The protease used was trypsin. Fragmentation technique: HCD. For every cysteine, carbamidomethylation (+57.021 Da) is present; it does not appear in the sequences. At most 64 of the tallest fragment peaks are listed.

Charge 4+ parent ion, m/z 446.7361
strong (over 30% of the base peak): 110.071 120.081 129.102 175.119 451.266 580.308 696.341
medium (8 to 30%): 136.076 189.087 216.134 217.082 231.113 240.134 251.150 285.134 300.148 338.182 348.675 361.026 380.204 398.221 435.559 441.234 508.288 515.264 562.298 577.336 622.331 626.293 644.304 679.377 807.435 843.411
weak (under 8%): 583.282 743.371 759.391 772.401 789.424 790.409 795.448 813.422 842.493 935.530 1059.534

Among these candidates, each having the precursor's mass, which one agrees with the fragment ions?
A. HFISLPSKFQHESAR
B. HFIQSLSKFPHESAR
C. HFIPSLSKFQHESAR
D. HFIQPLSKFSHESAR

Candidate B, HFIQSLSKFPHESAR.

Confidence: very strong, 99%
Peak labels:
110.071: imm. H
120.081: imm. F
175.119: y(1)
285.134: b(2)
300.148: y(5)^2
348.675: y(6)^2
380.204: b(3)-18
398.221: b(3)
696.341: y(6)
813.422: b(7)
843.411: y(7)